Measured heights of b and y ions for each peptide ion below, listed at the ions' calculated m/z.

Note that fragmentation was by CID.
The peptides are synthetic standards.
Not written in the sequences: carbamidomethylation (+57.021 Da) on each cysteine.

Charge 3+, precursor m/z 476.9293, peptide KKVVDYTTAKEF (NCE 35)
166.086 64 y1
285.684 106 b5 2+
298.158 128 y5 2+
348.682 149 y6 2+
356.266 42 b3
367.216 128 b6 2+
417.740 425 b7 2+
423.224 149 y3
430.213 213 y7 2+
455.334 149 b4
468.263 128 b8 2+
487.727 42 y8 2+
494.261 531 y4
503.782 42 b9 2+
567.830 106 b10 2+
570.361 170 b5
595.309 999 y5
632.351 191 b11 2+
650.843 64 y11 2+
696.356 213 y6
733.424 128 b6
834.472 64 b7
859.420 64 y7

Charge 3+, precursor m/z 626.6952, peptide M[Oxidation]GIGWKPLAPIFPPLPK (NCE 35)
205.064 20 b2
244.166 30 y2
318.148 100 b3
349.715 20 y6 2+
357.250 20 y3
375.170 20 b4
454.302 40 y4
454.784 999 y8 2+
485.763 70 b9 2+
490.302 80 y9 2+
534.289 60 b10 2+
551.355 190 y5
561.249 130 b5
590.831 130 b11 2+
595.371 40 y11 2+
659.418 60 y12 2+
664.365 100 b12 2+
689.344 30 b6
698.424 300 y6
752.458 60 y13 2+
780.969 559 y14 2+
786.397 10 b7
811.508 50 y7
817.960 20 b15 2+
837.511 40 y15 2+
866.021 10 y16 2+
866.486 20 b16 2+
899.481 50 b8
908.560 230 y8
970.518 450 b9
979.598 10 y9
1180.655 10 b11
1189.734 20 y11

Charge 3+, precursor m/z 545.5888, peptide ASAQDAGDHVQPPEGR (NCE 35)
159.076 20 b2
230.114 20 b3
232.140 40 y2
278.148 110 y5 2+
358.172 70 b4
391.711 10 y7 2+
427.175 10 b9 2+
458.236 40 y4
460.241 60 y8 2+
473.199 80 b5
476.710 50 b10 2+
517.754 50 y9 2+
555.289 370 y5
581.784 360 y11 2+
639.297 999 y12 2+
683.347 60 y6
702.313 40 b14 2+
703.326 559 y13 2+
716.285 10 b8
730.824 20 b15 2+
738.845 370 y14 2+
782.416 70 y7
853.344 10 b9
952.412 10 b10
1080.470 40 b11

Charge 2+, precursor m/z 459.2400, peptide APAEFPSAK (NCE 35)
169.097 60 b2
240.134 30 b3
369.177 60 b4
375.195 30 y7 2+
402.235 70 y4
423.721 999 y8 2+
516.245 30 b5
549.303 170 y5
678.346 110 y6
749.383 320 y7
771.367 20 b8
846.436 20 y8

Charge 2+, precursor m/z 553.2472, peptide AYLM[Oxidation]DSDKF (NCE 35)
166.086 140 y1
235.108 410 b2
294.181 100 y2
348.192 180 b3
409.208 70 y3
436.197 749 y7 2+
470.708 200 b8 2+
495.227 220 b4
496.240 190 y4
517.729 210 y8 2+
610.254 110 b5
611.267 330 y5
697.286 60 b6
758.303 589 y6
812.313 300 b7
871.387 999 y7
940.408 609 b8
1034.450 20 y8

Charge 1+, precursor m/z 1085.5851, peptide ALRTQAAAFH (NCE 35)
341.230 60 b3
374.182 20 y3
442.277 50 b4
445.219 50 y4
516.257 40 y5
570.336 80 b5
641.373 60 b6
644.315 20 y6
712.410 110 b7
745.363 140 y7
783.447 310 b8
901.464 90 y8
930.516 999 b9
1014.548 30 y9

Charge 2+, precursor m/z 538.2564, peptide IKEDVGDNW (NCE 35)
205.097 559 y1
242.186 203 b2
243.632 34 b4 2+
293.166 17 b5 2+
319.140 339 y2
371.229 102 b3
434.167 68 y3
436.211 220 b8 2+
481.714 34 y8 2+
486.256 356 b4
491.188 626 y4
585.324 999 b5
590.257 305 y5
642.346 119 b6
705.284 102 y6
757.373 542 b7
834.326 440 y7
871.416 863 b8
962.421 85 y8